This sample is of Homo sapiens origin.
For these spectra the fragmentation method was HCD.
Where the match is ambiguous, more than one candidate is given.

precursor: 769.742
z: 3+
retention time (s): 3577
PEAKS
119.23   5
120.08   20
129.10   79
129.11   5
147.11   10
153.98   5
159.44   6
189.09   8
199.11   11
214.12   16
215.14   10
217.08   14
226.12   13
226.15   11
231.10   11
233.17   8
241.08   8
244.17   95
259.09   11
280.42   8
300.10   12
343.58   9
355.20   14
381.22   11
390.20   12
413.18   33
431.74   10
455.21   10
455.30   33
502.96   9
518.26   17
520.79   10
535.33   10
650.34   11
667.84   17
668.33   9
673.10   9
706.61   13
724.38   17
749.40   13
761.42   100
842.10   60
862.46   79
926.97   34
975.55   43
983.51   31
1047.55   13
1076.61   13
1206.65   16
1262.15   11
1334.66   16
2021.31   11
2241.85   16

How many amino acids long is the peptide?
The peptide has 19 residues.

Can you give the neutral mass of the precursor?
Take the m/z, subtract 1.00728, multiply what remains by 3, and you get 2306.204 Da.

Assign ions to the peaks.
147.11 y1 +K; 244.17 y2 +P; 535.33 y4 +KY; 761.42 y6 +PE; 381.22 y6++; 862.46 y7 +T; 431.74 y7++; 975.55 y8 +L; 1076.61 y9 +T; 1334.66 y11 +EE; 667.84 y11++; 724.38 y12++ +L; 926.97 y15++ +EEF; 983.51 y16++ +I; 1047.55 y17++ +K; 214.12 b2 +VN; 455.30 b4 +KI; 129.10 y1-H2O; 226.15 y2-H2O; 390.20 y3-NH3; 199.11 int TP; 215.14 int TL; 231.10 int ET; 241.08 int EE-H2O; 259.09 int EE; 355.20 int PEK; 518.26 int PEKY; 120.08 immonium F

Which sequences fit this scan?
VNKIEEFLEETLTPEKYPK
Confidence: near certain
Other candidates: nothing close

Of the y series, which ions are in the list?
y1, y2, y4, y6, y7, y8, y9, y11, y12, y15, y16 and y17.

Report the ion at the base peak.
The identity of the m/z 761.42 peak is y6: the last 6 residues (PEKYPK), charge 1+.